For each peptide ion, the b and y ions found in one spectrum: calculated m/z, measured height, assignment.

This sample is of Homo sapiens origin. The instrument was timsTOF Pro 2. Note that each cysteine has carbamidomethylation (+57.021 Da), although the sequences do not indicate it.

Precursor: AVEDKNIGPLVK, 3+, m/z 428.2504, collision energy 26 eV
246.181	61	y2
359.265	63	y3
434.784	24	y8²⁺
456.318	13	y4
492.298	27	y9²⁺
513.340	63	y5
543.277	34	b5
556.819	100	y10²⁺
606.353	27	y11²⁺
626.424	56	y6
657.320	13	b6
740.466	13	y7
868.561	27	y8
983.588	15	y9

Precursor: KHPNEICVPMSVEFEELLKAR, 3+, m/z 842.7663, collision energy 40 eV
246.156	7	y2
266.161	27	b2
440.211	36	b7²⁺
487.335	33	y4
489.745	32	b8²⁺
503.290	29	y8²⁺
538.271	100	b9²⁺
567.811	21	y9²⁺
600.419	23	y5
617.346	27	y10²⁺
647.308	39	b11²⁺
696.842	28	b12²⁺
719.383	26	b6
726.382	53	y12²⁺
729.462	33	y6
774.908	27	y13²⁺
824.442	32	y14²⁺
858.504	20	y7
961.000	7	y16²⁺
978.483	16	b8
1005.573	32	y8
1075.535	19	b9
1131.069	31	y19²⁺
1134.615	16	y9
1141.071	39	b19²⁺
1206.576	7	b10
1233.684	32	y10
1293.608	27	b11
1320.716	15	y11
1451.756	9	y12
1548.809	19	y13

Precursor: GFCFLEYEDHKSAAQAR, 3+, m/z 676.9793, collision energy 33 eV
246.156	56	y2
365.128	97	b3
374.215	11	y3
434.741	100	y8²⁺
445.252	21	y4
492.254	56	y9²⁺
512.196	49	b4
516.289	34	y5
556.776	38	y10²⁺
603.321	72	y6
625.280	54	b5
638.307	23	y11²⁺
702.829	63	y12²⁺
731.416	10	y7
759.371	62	y13²⁺
832.905	9	y14²⁺
868.475	18	y8
912.920	77	y15²⁺
983.502	13	y9
1112.544	20	y10
1275.608	10	y11
1404.650	31	y12

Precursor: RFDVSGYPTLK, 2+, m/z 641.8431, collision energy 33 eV
260.197	41	y2
361.245	34	y3
419.204	40	b3
458.297	45	y4
518.272	26	b4
605.304	39	b5
621.361	5	y5
662.326	70	b6
825.389	100	b7
864.483	5	y8
922.442	6	b8
979.509	13	y9
1023.489	29	b9
1136.573	36	b10

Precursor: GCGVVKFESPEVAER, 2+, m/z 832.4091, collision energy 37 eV
275.081	28	b3
374.149	100	b4
375.199	7	y3
473.218	34	b5
474.267	17	y4
601.313	7	b6
700.362	61	y6
748.381	31	b7
787.394	23	y7
877.424	8	b8
916.437	27	y8
964.456	7	b9
1063.505	55	y9
1191.600	24	y10
1290.669	37	y11
1446.759	20	y13

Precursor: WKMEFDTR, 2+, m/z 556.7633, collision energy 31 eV
276.167	100	y2
315.182	52	b2
391.194	11	y3
446.222	24	b3
538.262	35	y4
667.305	78	y5
798.345	52	y6
926.440	65	y7

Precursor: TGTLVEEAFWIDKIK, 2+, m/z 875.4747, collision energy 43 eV
260.124	74	b3
260.197	40	y2
373.208	87	b4
388.292	78	y3
472.277	84	b5
503.319	46	y4
601.319	35	b6
616.403	63	y5
730.362	32	b7
801.399	33	b8
802.482	33	y6
948.467	38	b9
949.551	59	y7
1020.588	80	y8
1134.547	9	b10
1149.630	86	y9
1247.631	8	b11
1278.673	100	y10
1377.741	81	y11
1490.825	20	y12
1603.837	9	b14

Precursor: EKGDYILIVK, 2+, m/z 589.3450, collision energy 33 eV
246.181	26	y2
472.349	57	y4
706.341	76	b6
748.497	57	y6
863.524	100	y7
920.545	57	y8
932.509	60	b8

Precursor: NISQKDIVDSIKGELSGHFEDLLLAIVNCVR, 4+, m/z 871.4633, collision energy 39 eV
434.218	39	y3
548.261	37	y4
550.783	24	b10²⁺
643.368	25	y11²⁺
647.329	100	y5
671.372	20	b12²⁺
686.347	73	b6
760.413	19	y6
831.451	60	y7
892.973	37	b17²⁺
898.499	28	b8
944.535	42	y8
961.503	18	b18²⁺
978.522	43	y17²⁺
1057.619	35	y9
1071.554	17	y19²⁺
1100.558	35	b10
1157.072	20	b21²⁺
1170.703	29	y10
1213.614	8	b22²⁺
1213.642	9	b11
1235.660	35	y22²⁺
1270.156	22	b23²⁺
1285.730	8	y11
1326.698	9	b24²⁺
1362.216	28	b25²⁺
1414.772	9	y12
1520.810	54	y27²⁺

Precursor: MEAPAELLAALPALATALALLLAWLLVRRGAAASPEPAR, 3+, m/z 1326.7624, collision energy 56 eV
629.260	22	b6
727.373	100	y7
742.344	90	b7
1110.586	80	b11
1491.392	96	y29²⁺
1526.911	29	y30²⁺
1563.908	82	y15
1618.972	20	y32²⁺